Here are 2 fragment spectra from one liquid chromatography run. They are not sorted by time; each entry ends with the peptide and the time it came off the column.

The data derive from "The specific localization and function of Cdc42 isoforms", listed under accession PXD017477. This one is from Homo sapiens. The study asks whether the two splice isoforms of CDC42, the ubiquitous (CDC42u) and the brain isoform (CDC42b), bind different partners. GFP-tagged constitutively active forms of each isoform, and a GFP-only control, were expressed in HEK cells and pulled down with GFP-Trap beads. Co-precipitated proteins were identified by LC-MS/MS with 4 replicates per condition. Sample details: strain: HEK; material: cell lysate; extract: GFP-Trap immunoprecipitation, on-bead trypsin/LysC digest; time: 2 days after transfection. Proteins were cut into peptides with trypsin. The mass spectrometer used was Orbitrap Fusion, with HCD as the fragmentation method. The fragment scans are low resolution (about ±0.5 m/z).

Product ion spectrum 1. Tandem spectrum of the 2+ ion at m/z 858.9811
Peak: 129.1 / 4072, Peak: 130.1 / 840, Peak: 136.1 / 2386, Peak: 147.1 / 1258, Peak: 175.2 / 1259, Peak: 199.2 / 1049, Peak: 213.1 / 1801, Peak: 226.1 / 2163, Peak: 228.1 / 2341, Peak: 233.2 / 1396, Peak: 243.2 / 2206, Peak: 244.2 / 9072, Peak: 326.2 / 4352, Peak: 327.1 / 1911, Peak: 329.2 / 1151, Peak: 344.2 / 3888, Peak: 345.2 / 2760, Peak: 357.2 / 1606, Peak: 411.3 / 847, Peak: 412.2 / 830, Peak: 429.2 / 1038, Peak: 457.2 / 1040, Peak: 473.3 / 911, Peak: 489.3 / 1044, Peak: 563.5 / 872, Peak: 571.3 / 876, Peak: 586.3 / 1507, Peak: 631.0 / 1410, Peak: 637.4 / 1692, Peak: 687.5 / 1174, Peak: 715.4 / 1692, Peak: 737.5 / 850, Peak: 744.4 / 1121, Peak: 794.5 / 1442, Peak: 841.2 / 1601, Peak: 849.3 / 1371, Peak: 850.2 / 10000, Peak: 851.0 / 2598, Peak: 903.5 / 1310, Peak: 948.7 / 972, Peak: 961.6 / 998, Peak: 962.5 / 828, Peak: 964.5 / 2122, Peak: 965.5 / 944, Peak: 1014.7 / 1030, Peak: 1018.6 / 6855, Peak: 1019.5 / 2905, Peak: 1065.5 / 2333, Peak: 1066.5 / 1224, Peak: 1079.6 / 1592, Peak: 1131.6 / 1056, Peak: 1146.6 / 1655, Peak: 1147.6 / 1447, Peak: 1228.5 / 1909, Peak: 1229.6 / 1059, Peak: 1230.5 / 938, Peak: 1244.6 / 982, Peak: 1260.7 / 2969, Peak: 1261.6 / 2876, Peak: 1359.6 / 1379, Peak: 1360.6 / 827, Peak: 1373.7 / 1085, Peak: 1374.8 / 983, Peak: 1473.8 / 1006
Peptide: ETLINKGFVEIQTPK (99%)
Interpreted peaks:
- y1-H2O, 129.1
- y1, 147.1
- b2-H2O, 213.1
- y2-H2O, 226.1
- y2, 244.2
- b3-H2O, 326.2
- b3, 344.2
- y3, 345.2
- a4, 429.2
- b4, 457.2
- y4, 473.3
- b5, 571.3
- y5, 586.3
- y11^2, 631.0
- y12^2, 687.5
- y6, 715.4
- b13^2, 737.5
- y14^2, 794.5
- precursor-H2O^2, 850.2
- b8, 903.5
- y8, 961.6
- y9, 1018.6
- y9 13C, 1019.5
- b10, 1131.6
- y10, 1146.6
- y10 13C, 1147.6
- b11, 1244.6
- y11, 1260.7
- y11 13C, 1261.6
- y12, 1373.7
- y12 13C, 1374.8
- b13, 1473.8
Recorded at 52.2 min

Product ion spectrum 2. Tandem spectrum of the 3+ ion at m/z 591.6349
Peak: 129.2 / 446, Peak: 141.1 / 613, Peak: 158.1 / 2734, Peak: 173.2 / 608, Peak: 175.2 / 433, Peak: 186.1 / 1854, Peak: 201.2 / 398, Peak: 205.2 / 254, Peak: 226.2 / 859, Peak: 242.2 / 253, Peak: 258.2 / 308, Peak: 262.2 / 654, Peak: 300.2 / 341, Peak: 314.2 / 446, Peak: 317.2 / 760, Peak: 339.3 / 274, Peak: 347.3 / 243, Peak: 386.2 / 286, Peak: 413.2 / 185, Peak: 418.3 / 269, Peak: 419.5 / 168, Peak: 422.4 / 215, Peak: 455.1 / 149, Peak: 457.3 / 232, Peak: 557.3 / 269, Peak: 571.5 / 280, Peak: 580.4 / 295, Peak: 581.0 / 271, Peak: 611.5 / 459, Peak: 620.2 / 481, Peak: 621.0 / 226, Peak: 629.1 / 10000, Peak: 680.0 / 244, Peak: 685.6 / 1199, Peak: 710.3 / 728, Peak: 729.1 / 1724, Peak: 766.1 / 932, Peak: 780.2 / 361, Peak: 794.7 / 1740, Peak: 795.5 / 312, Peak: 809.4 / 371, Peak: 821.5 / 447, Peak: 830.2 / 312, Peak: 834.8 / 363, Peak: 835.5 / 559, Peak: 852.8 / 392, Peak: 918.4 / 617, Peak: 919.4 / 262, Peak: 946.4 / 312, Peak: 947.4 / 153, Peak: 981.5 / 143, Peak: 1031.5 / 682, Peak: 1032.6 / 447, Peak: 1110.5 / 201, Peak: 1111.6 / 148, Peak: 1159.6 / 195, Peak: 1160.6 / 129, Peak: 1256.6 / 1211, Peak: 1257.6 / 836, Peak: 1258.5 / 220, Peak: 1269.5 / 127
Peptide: NAMSLPQLNEKEAAEK (99%)
Interpreted peaks:
- y1-H2O, 129.2
- a2, 158.1
- b2, 186.1
- y2-H2O, 258.2
- b3-NH3, 300.2
- b3, 317.2
- y3, 347.3
- b4-H2O, 386.2
- y4, 418.3
- y10^2, 580.4
- y11^2, 629.1
- y12^2, 685.6
- y13^2, 729.1
- y14^2, 794.7
- y8, 918.4
- y8 13C, 919.4
- y9, 1031.5
- y9 13C, 1032.6
- y10, 1159.6
- y10 13C, 1160.6
- y11, 1256.6
- y11 13C, 1257.6
Recorded at 33.2 min